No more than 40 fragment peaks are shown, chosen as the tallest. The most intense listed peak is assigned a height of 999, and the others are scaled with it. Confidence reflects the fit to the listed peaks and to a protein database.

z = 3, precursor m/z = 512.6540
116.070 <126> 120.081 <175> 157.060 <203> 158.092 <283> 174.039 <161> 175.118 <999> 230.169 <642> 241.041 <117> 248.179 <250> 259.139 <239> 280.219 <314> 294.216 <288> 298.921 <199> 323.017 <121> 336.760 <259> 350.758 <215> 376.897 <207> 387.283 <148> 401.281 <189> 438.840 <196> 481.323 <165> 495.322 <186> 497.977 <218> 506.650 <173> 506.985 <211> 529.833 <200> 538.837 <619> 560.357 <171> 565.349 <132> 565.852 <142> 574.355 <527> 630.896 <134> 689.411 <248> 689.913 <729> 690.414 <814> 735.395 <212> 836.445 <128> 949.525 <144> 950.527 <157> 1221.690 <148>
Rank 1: [TMT6plex]-K[TMT6plex]LTSTSAITR - very high
Modifications: a TMT 6/10/11-plex tag on the N-terminus and a TMT 6/10/11-plex tag on K1
Formula: C61[13C]8H124N16[15N]2O20
Bond coverage: 8 of 9
Organism: Mus musculus
Neutral mass: 1534.940 Da
Order taken from the database: S4-T5
What each peak is:
  158.092 y1-NH3
  175.118 y1
  230.169 cleaved tag
  259.139 y2-NH3
  294.216 b1++
  350.758 b2++
  401.281 b3++
  495.322 b5++
  506.650 p-H2O+++
  506.985 p-H2O+++ M+1
  529.833 b6-H2O++
  538.837 b6++
  565.349 b7-H2O++
  565.852 b7-H2O++ M+1
  574.355 b7++
  630.896 b8++
  735.395 y7
  836.445 y8
  949.525 y9
  950.527 y9 M+1

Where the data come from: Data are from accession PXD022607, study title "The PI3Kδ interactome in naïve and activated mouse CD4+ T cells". Origin (species): Mus musculus. Recorded for this sample: material: CD4+ T cell blasts; extract: streptavidin affinity purification; mixed: p110δ-AviTag vs control pull-down, unstimulated vs TCR-stimulated. The proteins underwent trypsin digestion. The instrument was Q Exactive Plus, and the fragmentation method was HCD.